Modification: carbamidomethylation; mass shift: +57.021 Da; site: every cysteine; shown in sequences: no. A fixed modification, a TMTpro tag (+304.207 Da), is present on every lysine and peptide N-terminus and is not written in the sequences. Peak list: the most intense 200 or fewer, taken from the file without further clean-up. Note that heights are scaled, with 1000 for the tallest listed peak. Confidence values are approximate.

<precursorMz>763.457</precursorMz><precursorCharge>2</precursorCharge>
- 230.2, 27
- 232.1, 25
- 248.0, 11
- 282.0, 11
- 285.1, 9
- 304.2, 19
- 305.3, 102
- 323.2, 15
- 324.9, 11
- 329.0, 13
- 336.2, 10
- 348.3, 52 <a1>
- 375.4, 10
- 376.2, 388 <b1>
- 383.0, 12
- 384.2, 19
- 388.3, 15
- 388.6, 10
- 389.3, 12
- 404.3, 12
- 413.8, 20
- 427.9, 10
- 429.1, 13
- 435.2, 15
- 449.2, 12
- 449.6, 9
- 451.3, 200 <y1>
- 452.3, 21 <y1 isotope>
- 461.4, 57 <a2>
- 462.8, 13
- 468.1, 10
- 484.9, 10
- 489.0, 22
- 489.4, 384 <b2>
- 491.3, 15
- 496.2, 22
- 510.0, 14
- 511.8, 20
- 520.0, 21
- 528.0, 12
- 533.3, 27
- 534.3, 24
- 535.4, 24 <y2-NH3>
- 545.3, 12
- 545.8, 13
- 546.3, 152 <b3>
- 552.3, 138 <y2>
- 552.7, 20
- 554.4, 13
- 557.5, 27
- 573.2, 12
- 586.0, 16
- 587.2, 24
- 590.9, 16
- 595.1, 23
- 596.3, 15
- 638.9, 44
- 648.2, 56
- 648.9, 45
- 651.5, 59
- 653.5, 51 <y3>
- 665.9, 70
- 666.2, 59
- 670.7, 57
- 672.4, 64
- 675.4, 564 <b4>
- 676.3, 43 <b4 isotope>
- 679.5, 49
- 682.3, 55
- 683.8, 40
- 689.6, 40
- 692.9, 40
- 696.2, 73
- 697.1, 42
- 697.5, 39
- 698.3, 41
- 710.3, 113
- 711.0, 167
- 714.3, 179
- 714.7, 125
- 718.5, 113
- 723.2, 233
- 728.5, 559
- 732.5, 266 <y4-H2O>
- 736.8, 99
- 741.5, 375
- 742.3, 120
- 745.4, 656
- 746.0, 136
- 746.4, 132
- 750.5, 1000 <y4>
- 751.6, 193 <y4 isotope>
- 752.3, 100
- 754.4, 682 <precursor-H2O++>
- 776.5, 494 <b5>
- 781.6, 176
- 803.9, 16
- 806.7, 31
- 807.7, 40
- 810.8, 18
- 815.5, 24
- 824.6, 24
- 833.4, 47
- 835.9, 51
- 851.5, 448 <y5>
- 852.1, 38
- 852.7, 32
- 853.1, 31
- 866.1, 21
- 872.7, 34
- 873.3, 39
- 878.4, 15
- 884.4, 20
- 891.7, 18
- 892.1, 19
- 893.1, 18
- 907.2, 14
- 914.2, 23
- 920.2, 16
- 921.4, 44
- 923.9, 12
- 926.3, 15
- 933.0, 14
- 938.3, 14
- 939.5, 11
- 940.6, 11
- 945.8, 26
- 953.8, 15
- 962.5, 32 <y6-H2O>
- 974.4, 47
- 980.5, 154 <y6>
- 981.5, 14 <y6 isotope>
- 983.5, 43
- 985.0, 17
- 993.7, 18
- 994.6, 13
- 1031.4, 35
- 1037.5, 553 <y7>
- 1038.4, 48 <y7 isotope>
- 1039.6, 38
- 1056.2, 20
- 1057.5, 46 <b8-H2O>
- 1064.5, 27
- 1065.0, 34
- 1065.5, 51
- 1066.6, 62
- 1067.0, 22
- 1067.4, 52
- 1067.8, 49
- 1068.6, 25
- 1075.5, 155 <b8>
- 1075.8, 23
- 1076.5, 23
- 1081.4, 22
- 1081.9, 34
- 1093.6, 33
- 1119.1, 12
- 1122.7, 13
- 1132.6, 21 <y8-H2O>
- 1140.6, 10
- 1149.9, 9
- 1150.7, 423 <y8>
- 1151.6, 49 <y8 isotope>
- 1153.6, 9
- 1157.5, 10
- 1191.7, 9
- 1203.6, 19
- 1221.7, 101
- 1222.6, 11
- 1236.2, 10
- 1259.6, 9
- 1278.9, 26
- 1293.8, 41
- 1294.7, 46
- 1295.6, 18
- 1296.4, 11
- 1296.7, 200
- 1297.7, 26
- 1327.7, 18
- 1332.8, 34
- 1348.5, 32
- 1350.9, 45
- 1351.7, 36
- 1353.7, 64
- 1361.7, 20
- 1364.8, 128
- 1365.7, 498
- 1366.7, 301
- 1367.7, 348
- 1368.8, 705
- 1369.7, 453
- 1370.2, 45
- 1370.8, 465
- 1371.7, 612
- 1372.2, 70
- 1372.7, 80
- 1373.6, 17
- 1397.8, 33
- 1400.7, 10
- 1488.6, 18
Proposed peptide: ALGETPTTK
Conf.: 99%
Next best: none in contention
Chemical formula: C55[13C]14H118N12[15N]4O21; Calculated mass: 1524.9009 Da; Explained intensity: 38%; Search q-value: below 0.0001; From protein: Glucanase (KY5_2990c, A0A291Q8X3); Position in protein: 291-299; Organism: Streptomyces formicae; Observed mass: 1524.899 Da

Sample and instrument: Derived from Streptomyces formicae. Experimental condition: material: whole-cell biomass; medium: SFM agar; time: 5 days growth. Proteins were proteolysed with trypsin. Peptides were fragmented with CID and the spectra were recorded on Orbitrap Eclipse. MS2 resolution: low (0.5 m/z tolerance).